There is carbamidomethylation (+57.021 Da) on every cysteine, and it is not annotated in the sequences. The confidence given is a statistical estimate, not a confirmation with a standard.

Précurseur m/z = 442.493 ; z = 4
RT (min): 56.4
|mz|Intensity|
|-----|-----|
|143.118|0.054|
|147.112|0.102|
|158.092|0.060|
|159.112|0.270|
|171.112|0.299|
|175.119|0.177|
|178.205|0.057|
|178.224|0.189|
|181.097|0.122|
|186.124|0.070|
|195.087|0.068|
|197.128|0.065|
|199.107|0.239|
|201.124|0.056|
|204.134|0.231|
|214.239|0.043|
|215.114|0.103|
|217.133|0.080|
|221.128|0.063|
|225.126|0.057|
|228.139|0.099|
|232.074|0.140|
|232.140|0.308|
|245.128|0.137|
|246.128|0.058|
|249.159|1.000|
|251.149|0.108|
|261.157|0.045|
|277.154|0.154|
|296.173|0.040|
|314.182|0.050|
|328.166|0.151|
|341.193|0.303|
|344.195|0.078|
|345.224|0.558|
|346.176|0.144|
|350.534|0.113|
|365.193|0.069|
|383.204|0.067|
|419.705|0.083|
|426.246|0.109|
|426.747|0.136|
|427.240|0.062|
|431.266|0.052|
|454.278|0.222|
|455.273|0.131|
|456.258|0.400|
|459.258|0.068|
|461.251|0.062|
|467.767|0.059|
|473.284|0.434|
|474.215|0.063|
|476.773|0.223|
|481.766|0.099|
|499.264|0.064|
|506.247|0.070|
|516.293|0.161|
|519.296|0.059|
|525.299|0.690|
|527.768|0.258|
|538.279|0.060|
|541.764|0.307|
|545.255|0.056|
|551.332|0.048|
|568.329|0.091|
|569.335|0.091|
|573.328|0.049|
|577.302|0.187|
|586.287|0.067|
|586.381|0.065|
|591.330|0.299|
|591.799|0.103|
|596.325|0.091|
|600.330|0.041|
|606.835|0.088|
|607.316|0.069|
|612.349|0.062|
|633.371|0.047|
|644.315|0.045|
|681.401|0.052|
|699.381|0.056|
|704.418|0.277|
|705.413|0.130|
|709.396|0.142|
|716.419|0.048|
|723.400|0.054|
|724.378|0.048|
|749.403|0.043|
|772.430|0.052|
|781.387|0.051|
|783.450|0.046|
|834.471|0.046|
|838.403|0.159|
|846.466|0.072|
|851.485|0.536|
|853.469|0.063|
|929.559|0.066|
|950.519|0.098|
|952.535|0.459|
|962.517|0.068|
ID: ACK[GG]AVGHPFVIQLGR
Match confidence: confident
Calculated mass: 1765.9410 Da | Share of listed intensity explained: 29% | Backbone bonds with an ion: 10 of 14 | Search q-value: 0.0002 | Organism: Homo sapiens | Stretches of unproven order: A1-C2, G6-H7, P8-F9, V10-I11
Peak annotations: y1-NH3 = 158.092, y1 = 175.119, y2-NH3 = 215.114, b2 = 232.074, y2 = 232.140, int(PFV) = 344.195, y3 = 345.224, int(AVGH) = 365.193, b7²⁺ = 419.705, y4-H2O = 455.273, y4-NH3 = 456.258, y4 = 473.284, b3 = 474.215, y9-NH3²⁺ = 525.299, b9²⁺ = 541.764, b4 = 545.255, y5-NH3 = 569.335, b5 = 644.315, b7 = 838.403, y8 = 929.559

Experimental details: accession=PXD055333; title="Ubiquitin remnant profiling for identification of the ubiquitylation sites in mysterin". Origin (species): Homo sapiens. Sample conditions: strain: HEK293T; material: cells; genotype: mysterin RZ finger mutant (H4509A) overexpression; extract: K-ε-GG ubiquitin remnant peptide enrichment. The digest was prepared with trypsin. Instrument used: Orbitrap Fusion Lumos. Fragmentation used: HCD.